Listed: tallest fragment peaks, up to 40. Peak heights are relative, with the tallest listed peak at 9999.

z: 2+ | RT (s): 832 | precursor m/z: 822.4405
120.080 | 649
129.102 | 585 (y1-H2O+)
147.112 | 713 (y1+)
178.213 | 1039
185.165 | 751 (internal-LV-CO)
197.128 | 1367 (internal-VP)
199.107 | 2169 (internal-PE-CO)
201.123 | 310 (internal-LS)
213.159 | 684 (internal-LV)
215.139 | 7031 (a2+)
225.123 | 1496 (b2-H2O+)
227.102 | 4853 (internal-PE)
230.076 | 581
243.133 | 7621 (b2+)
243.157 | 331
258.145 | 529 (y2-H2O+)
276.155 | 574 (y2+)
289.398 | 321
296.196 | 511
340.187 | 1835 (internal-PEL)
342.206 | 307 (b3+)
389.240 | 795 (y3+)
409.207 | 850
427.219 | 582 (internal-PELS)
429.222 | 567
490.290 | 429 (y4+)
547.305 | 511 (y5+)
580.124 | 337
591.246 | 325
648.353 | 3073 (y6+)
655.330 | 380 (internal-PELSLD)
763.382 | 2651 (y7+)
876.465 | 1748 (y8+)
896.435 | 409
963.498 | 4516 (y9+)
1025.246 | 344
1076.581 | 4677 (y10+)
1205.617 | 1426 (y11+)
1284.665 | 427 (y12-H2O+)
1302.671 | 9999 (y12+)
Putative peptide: ELVPELSLDTGTLEK (prob. 0.99)
Mods: none | Molecular formula: C72H122N16O27 | Monoisotopic mass: 1642.8665 Da | Error: -0.1 ppm | Bond coverage: 13 of 14 | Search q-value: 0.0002 | Precursor neutral mass: 1642.866 Da | Order not fixed by the main ion series: E1-L2

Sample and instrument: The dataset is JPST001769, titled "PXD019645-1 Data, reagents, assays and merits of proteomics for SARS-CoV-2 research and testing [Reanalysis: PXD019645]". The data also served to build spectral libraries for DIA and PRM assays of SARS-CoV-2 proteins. Protein cleavage by trypsin. Instrument used: Orbitrap Fusion Lumos.